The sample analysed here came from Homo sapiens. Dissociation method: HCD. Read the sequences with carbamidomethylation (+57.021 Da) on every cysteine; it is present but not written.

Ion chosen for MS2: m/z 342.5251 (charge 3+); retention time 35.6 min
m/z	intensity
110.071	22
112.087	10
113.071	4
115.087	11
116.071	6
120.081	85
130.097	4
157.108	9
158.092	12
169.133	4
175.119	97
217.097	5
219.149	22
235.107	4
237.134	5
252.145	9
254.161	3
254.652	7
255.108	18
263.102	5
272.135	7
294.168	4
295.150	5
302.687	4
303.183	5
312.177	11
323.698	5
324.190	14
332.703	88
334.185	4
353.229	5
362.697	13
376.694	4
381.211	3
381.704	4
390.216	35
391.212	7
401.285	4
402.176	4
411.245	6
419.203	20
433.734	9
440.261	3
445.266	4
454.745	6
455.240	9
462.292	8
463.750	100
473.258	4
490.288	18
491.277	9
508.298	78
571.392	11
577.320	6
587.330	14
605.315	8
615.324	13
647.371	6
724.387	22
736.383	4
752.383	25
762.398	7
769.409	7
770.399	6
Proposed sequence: VFDRPVHR - 99%
Modified residues: none
Source protein: Guanylate-binding protein 1 (GBP1, P32455)
Position in protein: 237-244
Peak labels:
- y1, 175.119
- y2, 312.177
- y3, 411.245
- y4, 508.298
- y4^2+, 254.652
- y5^2+, 332.703
- y6^2+, 390.216
- y7^2+, 463.750
- b5, 615.324
- y1-18, 157.108
- y1-17, 158.092
- y2-18, 294.168
- y2-17, 295.150
- y4-18, 490.288
- y5-17, 647.371
- y5-17^2+, 324.190
- y6-17, 762.398
- y6-18^2+, 381.211
- y6-17^2+, 381.704
- y7-18^2+, 454.745
- y7-17^2+, 455.240
- a2, 219.149
- a5, 587.330
- internal-FD-28, 235.107
- internal-VH, 237.134
- internal-RP, 254.161
- internal-FD, 263.102
- internal-DR, 272.135
- internal-PVH, 334.185
- internal-RPV, 353.229
- internal-FDR, 419.203
- imm(H), 110.071
- imm(R-17), 112.087
- imm(F), 120.081